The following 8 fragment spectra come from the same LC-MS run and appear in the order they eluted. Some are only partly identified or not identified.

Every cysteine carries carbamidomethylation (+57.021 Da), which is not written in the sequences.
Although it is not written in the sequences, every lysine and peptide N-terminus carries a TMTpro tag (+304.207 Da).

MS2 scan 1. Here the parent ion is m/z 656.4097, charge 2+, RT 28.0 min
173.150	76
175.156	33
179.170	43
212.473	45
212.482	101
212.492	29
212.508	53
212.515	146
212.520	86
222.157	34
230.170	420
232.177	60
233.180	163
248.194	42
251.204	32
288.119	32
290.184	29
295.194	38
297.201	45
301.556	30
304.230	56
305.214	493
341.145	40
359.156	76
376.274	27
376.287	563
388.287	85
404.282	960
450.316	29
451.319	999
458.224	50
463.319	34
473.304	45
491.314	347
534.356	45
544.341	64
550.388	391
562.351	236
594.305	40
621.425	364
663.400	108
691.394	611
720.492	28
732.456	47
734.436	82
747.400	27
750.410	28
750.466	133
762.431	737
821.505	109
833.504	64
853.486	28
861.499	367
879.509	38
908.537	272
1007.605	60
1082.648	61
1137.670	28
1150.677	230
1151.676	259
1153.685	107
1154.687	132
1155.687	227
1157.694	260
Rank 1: VSAEAVK (prob. 90%)
Modifications: only the fixed ones
Precursor mass error: -0.5 ppm
Matched peaks:
m/z 288.12: internal-SAE
m/z 305.21: cleaved tag
m/z 359.16: internal-SAEA
m/z 376.29: a1
m/z 404.28: b1
m/z 451.32: y1
m/z 463.32: a2
m/z 473.30: b2-H2O
m/z 491.31: b2
m/z 534.36: a3
m/z 544.34: b3-H2O
m/z 550.39: y2
m/z 562.35: b3
m/z 621.43: y3
m/z 663.40: a4
m/z 691.39: b4
m/z 732.46: y4-H2O
m/z 734.44: a5
m/z 750.47: y4
m/z 762.43: b5
m/z 821.51: y5
m/z 833.50: a6
m/z 861.50: b6
m/z 908.54: y6

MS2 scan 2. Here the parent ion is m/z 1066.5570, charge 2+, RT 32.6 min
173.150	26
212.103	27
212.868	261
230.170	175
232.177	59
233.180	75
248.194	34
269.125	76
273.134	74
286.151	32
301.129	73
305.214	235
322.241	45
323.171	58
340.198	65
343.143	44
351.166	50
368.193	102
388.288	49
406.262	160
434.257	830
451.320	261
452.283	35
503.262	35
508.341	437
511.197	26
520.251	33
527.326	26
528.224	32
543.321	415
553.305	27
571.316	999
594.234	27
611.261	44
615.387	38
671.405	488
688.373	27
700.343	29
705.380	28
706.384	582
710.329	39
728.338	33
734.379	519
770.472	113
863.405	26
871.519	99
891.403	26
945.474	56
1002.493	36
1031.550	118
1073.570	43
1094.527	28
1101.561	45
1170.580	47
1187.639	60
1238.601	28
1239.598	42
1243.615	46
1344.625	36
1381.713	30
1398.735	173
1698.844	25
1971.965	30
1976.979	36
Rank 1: EHYPNGVCTVYGK (prob. 99%)
Modifications: only the fixed ones
Precursor mass error: -1.1 ppm
Matched peaks:
m/z 212.10: internal-PN
m/z 269.13: internal-PNG
m/z 273.13: internal-HY-CO
m/z 301.13: internal-HY
m/z 305.21: cleaved tag
m/z 368.19: internal-PNGV
m/z 406.26: a1
m/z 434.26: b1
m/z 451.32: y1
m/z 508.34: y2
m/z 528.22: internal-PNGVC
m/z 543.32: a2
m/z 553.31: b2-H2O
m/z 571.32: b2
m/z 671.41: y3
m/z 706.38: a3
m/z 734.38: b3
m/z 770.47: y4
m/z 871.52: y5
m/z 945.47: b5
m/z 1002.49: b6
m/z 1031.55: y6
m/z 1073.57: a7
m/z 1101.56: b7
m/z 1187.64: y8
m/z 1344.63: b9-H2O
m/z 1381.71: y10-NH3
m/z 1398.74: y10
m/z 1698.84: y12

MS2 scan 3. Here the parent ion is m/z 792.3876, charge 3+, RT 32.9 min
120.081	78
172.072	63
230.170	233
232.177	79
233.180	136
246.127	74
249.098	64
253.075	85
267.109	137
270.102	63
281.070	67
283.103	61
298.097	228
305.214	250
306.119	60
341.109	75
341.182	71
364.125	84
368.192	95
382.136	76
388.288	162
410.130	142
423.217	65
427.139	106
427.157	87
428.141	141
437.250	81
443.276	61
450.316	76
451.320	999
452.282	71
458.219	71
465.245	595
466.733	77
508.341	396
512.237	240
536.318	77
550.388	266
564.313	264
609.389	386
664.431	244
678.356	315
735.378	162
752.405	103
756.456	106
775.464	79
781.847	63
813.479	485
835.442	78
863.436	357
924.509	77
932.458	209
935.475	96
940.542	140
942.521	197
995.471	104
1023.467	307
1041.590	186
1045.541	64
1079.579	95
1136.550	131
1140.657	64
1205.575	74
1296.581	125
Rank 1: CVNGQCICHEGFTGK (prob. 99%)
Modifications: only the fixed ones
Precursor mass error: -2.8 ppm
Matched peaks:
m/z 120.08: imm F
m/z 172.07: internal-NG
m/z 249.10: internal-HE-H2O
m/z 267.11: internal-HE
m/z 270.10: internal-CH-CO
m/z 298.10: internal-CH
m/z 305.21: cleaved tag
m/z 427.14: internal-CHE
m/z 437.25: a1
m/z 451.32: y1
m/z 465.25: b1
m/z 508.34: y2
m/z 536.32: a2
m/z 564.31: b2
m/z 609.39: y3
m/z 678.36: b3
m/z 735.38: b4
m/z 756.46: y4
m/z 781.85: b10^2
m/z 813.48: y5
m/z 835.44: a5
m/z 863.44: b5
m/z 924.51: y6-H2O
m/z 942.52: y6
m/z 995.47: a6
m/z 1023.47: b6
m/z 1079.58: y7
m/z 1136.55: b7
m/z 1296.58: b8

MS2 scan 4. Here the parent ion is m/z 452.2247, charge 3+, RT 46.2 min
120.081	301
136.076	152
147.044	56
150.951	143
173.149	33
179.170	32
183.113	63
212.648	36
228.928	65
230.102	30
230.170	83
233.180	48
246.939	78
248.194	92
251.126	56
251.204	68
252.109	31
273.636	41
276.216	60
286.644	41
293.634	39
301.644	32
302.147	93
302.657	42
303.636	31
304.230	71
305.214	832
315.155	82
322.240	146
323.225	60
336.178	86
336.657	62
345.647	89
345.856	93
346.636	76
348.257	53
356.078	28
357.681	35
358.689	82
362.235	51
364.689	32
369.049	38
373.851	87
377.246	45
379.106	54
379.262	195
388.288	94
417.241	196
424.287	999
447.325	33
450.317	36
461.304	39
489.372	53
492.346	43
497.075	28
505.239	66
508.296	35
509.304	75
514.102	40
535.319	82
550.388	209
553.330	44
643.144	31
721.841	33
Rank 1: unknown

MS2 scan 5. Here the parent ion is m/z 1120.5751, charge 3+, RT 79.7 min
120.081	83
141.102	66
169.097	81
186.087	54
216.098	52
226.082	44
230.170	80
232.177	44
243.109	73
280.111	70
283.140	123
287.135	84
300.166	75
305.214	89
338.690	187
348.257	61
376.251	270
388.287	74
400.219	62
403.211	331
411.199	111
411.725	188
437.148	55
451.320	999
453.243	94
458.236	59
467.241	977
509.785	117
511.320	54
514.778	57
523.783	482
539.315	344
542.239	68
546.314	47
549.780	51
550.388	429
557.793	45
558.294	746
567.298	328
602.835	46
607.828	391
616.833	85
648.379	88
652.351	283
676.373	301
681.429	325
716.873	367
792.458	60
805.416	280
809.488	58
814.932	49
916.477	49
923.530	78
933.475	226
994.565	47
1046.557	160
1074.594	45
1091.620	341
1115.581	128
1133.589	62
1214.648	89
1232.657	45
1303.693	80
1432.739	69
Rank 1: AYHEQLSVAEITNACFEPANQMVK selected as M+1 (prob. 90%)
Modifications: only the fixed ones
Matched peaks:
m/z 120.08: imm F
m/z 141.10: internal-PA-CO
m/z 169.10: internal-PA
m/z 186.09: internal-NA
m/z 216.10: internal-TN
m/z 243.11: internal-NQ
m/z 283.14: internal-PAN
m/z 287.14: internal-TNA
m/z 305.21: cleaved tag
m/z 338.69: b3^2
m/z 348.26: a1
m/z 376.25: b1
m/z 400.22: internal-ITNA
m/z 403.21: b4^2
m/z 411.20: internal-PANQ
m/z 437.15: internal-CFE
m/z 451.32: y1
m/z 458.24: b5-H2O^2
m/z 467.24: b5^2
m/z 511.32: a2
m/z 514.78: b6-H2O^2
m/z 523.78: b6^2
m/z 539.32: b2
m/z 542.24: internal-PANQM
m/z 546.31: y7^2
m/z 550.39: y2
m/z 558.29: b7-H2O^2
m/z 567.30: b7^2
m/z 607.83: b8-H2O^2
m/z 616.83: b8^2
m/z 648.38: a3
m/z 652.35: b9^2
m/z 676.37: b3
m/z 681.43: y3
m/z 716.87: b10^2
m/z 792.46: y4-NH3
m/z 805.42: b4
m/z 809.49: y4
m/z 814.93: b12-H2O^2
m/z 916.48: b14^2
m/z 923.53: y5
m/z 933.48: b5
m/z 994.57: y6
m/z 1046.56: b6
m/z 1074.59: y7-NH3
m/z 1091.62: y7
m/z 1115.58: b7-H2O
m/z 1133.59: b7
m/z 1214.65: b8-H2O
m/z 1232.66: b8
m/z 1303.69: b9
m/z 1432.74: b10

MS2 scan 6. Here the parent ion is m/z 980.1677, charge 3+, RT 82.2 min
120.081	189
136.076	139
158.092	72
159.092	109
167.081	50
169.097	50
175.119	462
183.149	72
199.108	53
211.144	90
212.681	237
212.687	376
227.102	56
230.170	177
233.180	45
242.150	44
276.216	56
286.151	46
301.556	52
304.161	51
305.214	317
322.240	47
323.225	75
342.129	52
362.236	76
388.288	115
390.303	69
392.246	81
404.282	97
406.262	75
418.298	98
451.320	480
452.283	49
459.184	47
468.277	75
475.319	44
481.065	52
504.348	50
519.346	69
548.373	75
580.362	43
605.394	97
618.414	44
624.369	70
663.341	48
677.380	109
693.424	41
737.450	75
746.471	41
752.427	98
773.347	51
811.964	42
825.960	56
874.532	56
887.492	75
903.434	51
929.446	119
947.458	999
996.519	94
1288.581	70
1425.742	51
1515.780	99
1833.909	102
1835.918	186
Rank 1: GDTVARPLFLEFPEDPSTWSVDR (prob. 85%)
Modifications: only the fixed ones
Precursor mass error: -0.7 ppm
Matched peaks:
m/z 120.08: imm F
m/z 158.09: y1-NH3
m/z 159.09: imm W
m/z 175.12: y1
m/z 305.21: cleaved tag
m/z 342.13: internal-PED
m/z 362.24: b1
m/z 677.38: b4
m/z 752.43: b11^2
m/z 825.96: b12^2
m/z 887.49: b6-NH3
m/z 929.45: y8-H2O
m/z 947.46: y8
m/z 996.52: b15^2
m/z 1288.58: y11

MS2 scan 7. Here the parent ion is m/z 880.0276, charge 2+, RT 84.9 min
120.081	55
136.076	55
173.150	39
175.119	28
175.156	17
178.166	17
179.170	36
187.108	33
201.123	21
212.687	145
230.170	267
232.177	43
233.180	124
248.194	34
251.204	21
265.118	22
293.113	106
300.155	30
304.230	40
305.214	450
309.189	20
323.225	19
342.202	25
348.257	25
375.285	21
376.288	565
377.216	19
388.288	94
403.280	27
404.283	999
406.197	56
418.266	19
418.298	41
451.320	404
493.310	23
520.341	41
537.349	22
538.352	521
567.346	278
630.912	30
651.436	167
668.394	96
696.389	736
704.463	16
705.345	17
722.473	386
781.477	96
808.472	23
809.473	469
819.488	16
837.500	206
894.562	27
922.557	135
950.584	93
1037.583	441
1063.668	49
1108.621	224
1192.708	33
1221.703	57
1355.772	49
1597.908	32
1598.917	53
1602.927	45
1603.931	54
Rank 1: VYELIDALSK (prob. 99%)
Modifications: only the fixed ones
Precursor mass error: -1.0 ppm
Matched peaks:
m/z 136.08: imm Y
m/z 201.12: internal-LS
m/z 265.12: internal-YE-CO
m/z 293.11: internal-YE
m/z 300.16: internal-IDA
m/z 305.21: cleaved tag
m/z 342.20: internal-LID
m/z 376.29: a1
m/z 404.28: b1
m/z 406.20: internal-YEL
m/z 451.32: y1
m/z 520.34: y2-H2O
m/z 538.35: y2
m/z 567.35: b2
m/z 651.44: y3
m/z 668.39: a3
m/z 696.39: b3
m/z 704.46: y4-H2O
m/z 722.47: y4
m/z 781.48: a4
m/z 809.47: b4
m/z 819.49: y5-H2O
m/z 837.50: y5
m/z 894.56: a5
m/z 922.56: b5
m/z 950.58: y6
m/z 1037.58: b6
m/z 1063.67: y7
m/z 1108.62: b7
m/z 1192.71: y8
m/z 1221.70: b8
m/z 1355.77: y9

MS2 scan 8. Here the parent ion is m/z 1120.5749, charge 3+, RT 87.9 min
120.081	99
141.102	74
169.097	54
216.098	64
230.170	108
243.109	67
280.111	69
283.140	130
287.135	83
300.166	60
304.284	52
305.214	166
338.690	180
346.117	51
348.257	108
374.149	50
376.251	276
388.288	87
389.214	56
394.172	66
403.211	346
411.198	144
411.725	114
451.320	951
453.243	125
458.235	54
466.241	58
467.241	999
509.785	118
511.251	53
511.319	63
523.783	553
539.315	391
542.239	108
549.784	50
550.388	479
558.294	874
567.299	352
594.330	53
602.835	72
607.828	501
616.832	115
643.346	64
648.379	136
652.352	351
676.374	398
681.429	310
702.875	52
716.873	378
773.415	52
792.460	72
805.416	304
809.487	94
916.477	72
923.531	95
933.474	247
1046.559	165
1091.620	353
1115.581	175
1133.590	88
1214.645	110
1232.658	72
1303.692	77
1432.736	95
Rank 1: AYHEQLSVAEITNACFEPANQMVK selected as M+1 (prob. 90%)
Modifications: only the fixed ones
Matched peaks:
m/z 120.08: imm F
m/z 141.10: internal-PA-CO
m/z 169.10: internal-PA
m/z 216.10: internal-TN
m/z 243.11: internal-NQ
m/z 283.14: internal-PAN
m/z 287.14: internal-TNA
m/z 305.21: cleaved tag
m/z 338.69: b3^2
m/z 346.12: internal-NAC
m/z 348.26: a1
m/z 374.15: internal-NQM
m/z 376.25: b1
m/z 403.21: b4^2
m/z 411.20: internal-PANQ
m/z 451.32: y1
m/z 458.24: b5-H2O^2
m/z 467.24: b5^2
m/z 511.32: a2
m/z 523.78: b6^2
m/z 539.32: b2
m/z 542.24: internal-PANQM
m/z 550.39: y2
m/z 558.29: b7-H2O^2
m/z 567.30: b7^2
m/z 607.83: b8-H2O^2
m/z 616.83: b8^2
m/z 643.35: b9-H2O^2
m/z 648.38: a3
m/z 652.35: b9^2
m/z 676.37: b3
m/z 681.43: y3
m/z 716.87: b10^2
m/z 773.42: b11^2
m/z 792.46: y4-NH3
m/z 805.42: b4
m/z 809.49: y4
m/z 916.48: b14^2
m/z 923.53: y5
m/z 933.47: b5
m/z 1046.56: b6
m/z 1091.62: y7
m/z 1115.58: b7-H2O
m/z 1133.59: b7
m/z 1214.65: b8-H2O
m/z 1232.66: b8
m/z 1303.69: b9
m/z 1432.74: b10

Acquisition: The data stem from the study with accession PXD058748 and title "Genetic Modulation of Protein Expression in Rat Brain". Organism of origin: Rattus norvegicus. Conditions of this sample: material: whole brain. Proteins were proteolysed with trypsin. The fragmentation method was HCD, and the measurements were made on Orbitrap Fusion.